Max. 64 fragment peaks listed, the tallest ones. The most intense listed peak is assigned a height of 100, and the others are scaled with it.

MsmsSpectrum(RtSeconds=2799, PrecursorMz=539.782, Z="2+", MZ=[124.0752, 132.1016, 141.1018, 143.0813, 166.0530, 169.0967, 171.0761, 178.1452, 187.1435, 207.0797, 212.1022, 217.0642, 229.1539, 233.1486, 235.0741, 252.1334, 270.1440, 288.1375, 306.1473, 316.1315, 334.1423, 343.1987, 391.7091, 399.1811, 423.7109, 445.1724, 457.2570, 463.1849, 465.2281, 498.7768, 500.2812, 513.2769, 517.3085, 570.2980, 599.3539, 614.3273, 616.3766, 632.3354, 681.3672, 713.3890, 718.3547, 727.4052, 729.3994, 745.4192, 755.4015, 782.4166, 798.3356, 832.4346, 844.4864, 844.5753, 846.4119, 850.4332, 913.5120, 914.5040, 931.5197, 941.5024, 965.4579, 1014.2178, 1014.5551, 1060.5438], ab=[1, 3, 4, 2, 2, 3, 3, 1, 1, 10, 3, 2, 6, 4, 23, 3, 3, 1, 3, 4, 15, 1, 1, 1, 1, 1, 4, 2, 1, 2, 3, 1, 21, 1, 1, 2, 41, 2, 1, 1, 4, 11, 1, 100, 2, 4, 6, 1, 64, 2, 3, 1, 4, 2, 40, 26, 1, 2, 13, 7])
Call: M(ox)SVEVRQTL - 99%
Modified residues: oxidation on M1
Monoisotopic mass: 1077.5488 Da
From protein: Fatty acid synthase (FASN, P49327)
Organism: Homo sapiens
Annotated peaks: 132.1016 y1 | 171.0761 b2-CH4SO | 207.0797 a2 | 217.0642 b2-H2O | 233.1486 y2 | 235.0741 b2 | 270.1440 b3-CH4SO | 306.1473 a3 | 316.1315 b3-H2O | 334.1423 b3 | 343.1987 y3-H2O | 423.7109 b7++ | 445.1724 b4-H2O | 457.2570 y8-H2O++ | 463.1849 b4 | 465.2281 b8-H2O++ | 500.2812 y4-NH3 | 513.2769 int. EVRQ | 517.3085 y4 | 599.3539 y5-NH3 | 616.3766 y5 | 718.3547 b6 | 727.4052 y6-H2O | 745.4192 y6 | 782.4166 b7-CH4SO | 844.4864 y7 | 846.4119 b7 | 913.5120 y8-H2O | 931.5197 y8

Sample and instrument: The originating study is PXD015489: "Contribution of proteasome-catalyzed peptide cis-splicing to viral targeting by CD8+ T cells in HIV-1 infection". Taxon: Homo sapiens. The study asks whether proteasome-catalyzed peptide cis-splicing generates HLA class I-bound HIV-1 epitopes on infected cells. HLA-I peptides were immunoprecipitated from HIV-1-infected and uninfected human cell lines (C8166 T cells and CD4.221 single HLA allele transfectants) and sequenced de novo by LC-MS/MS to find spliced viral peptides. Recorded for this sample: strain: CD4.221 HLA-C*03:03 transfectant; material: B cell line cells; treatment: HIV-1 NL4-3 infection; extract: HLA class I-bound peptides (W6/32 immunoprecipitation). The peptides were analyzed without enzymatic digestion. The mass spectrometer was Orbitrap Fusion Lumos.